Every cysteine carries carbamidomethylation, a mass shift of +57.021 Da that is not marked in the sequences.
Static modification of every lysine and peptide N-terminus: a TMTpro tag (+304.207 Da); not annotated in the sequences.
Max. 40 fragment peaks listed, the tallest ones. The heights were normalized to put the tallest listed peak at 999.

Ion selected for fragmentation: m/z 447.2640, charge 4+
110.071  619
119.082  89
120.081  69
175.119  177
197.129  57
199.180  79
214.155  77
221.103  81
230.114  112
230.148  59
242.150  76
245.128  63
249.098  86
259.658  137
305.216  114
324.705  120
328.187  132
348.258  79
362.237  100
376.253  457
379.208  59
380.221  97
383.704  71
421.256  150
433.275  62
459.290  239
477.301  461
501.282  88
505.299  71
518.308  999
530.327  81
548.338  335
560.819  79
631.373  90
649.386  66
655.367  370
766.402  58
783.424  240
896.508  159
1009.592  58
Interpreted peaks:
  175.119 y1 +R
  421.256 y3 +FV
  518.308 y4 +P
  259.658 y4++
  655.367 y5 +H
  328.187 y5++
  783.424 y6 +Q
  896.508 y7 +L
  1009.592 y8 +L
  505.299 y8++
  376.253 b1 +A
  477.301 b2 +T
  548.338 b3 +A
  649.386 b4 +T
  501.282 y4-NH3
  766.402 y6-NH3
  383.704 y6-NH3++
  560.819 y9-NH3++
  459.290 b2-H2O
  530.327 b3-H2O
  631.373 b4-H2O
  348.258 a1
  214.155 QL-CO internal
  230.114 TQ internal
  242.150 QL internal
  245.128 PF internal
  379.208 LQH internal
  110.071 immonium H
  120.081 immonium F
  305.216 cleaved tag
Putative peptide: ATATQLLQHPFVR 0.99
Calculated monoisotopic mass: 1785.0222 Da; Intensity explained: 87%; Bonds covered: 11 of 12; From protein: Serine/threonine-protein kinase 4 (STK4, Q13043); Position in protein: 270-282; Protein's organism: Homo sapiens; Neutral mass: 1785.027 Da

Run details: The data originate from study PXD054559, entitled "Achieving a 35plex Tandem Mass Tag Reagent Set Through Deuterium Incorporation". This sample is of Homo sapiens origin. The enzyme used for digestion was trypsin. Which fragmentation method? HCD.